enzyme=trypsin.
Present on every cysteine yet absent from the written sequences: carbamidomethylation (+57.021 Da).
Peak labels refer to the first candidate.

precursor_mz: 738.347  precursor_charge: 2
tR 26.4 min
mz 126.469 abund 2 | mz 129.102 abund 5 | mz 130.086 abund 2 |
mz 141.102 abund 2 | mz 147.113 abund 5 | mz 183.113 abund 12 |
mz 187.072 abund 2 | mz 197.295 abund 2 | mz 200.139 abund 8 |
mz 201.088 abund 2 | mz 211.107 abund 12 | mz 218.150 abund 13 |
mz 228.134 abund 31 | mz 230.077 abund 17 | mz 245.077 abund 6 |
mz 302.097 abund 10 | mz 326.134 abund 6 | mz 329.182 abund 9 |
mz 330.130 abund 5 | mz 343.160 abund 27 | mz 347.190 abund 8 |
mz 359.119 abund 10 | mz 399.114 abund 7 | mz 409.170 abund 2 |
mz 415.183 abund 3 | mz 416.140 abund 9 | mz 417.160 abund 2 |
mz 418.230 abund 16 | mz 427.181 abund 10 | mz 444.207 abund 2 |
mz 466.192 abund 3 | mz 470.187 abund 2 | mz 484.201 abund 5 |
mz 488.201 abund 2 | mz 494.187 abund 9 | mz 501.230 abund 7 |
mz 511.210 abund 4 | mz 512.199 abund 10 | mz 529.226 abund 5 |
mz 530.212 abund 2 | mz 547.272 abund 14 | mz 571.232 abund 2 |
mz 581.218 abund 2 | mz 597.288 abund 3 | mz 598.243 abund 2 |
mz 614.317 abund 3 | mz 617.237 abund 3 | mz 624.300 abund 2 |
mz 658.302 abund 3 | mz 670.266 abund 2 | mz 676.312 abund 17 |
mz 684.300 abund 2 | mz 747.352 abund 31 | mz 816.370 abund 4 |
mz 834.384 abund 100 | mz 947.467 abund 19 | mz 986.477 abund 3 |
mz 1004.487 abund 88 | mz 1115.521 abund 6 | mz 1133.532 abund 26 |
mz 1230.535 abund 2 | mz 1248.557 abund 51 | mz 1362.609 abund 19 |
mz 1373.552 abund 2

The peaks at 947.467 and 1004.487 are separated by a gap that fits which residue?
Difference 57.020, in line with glycine (G) (residue mass 57.021).

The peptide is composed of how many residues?
Residue count: 14.

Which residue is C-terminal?
Lysine (K).

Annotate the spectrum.
y8 (834.384) | y10 (1004.487) | y12 (1248.557) | b2 (228.134) | y7 (747.352) | b3 (343.160) | y11 (1133.532) | y13 (1362.609) | y9 (947.467) | y6 (676.312) | int. ND (230.077) | y4 (418.230) | y5 (547.272) | y2 (218.150) | b2-NH3 (211.107) | b5-NH3 (512.199) | int. NDE (359.119) | int. DEG (302.097) | y3-H2O (329.182) | int. NDEG (416.140) | y3 (347.190) | a2 (200.139) | a5 (501.230) | b3-NH3 (326.134) | int. DE (245.077) | y11-H2O (1115.521) | b5 (529.226) | int. AEE (330.130) | y1 (147.113) | y1-H2O (129.102) | y8-H2O (816.370) | b5-H2O (511.210) | y6-H2O (658.302) | int. DEGL (415.183) | y10-H2O (986.477) | int. SAEE (417.160) | int. AE (201.088) | y1-NH3 (130.086) | b6-H2O (624.300) | int. EG (187.072)

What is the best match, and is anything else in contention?
1. INDEGLSAEEAQ[Deamidated]AK, 0.99

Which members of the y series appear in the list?
y1, y2, y3, y4, y5, y6, y7, y8, y9, y10, y11, y12 and y13.

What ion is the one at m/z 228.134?
It is b2 at m/z 228.134: the first 2 residues (IN), charge 1+.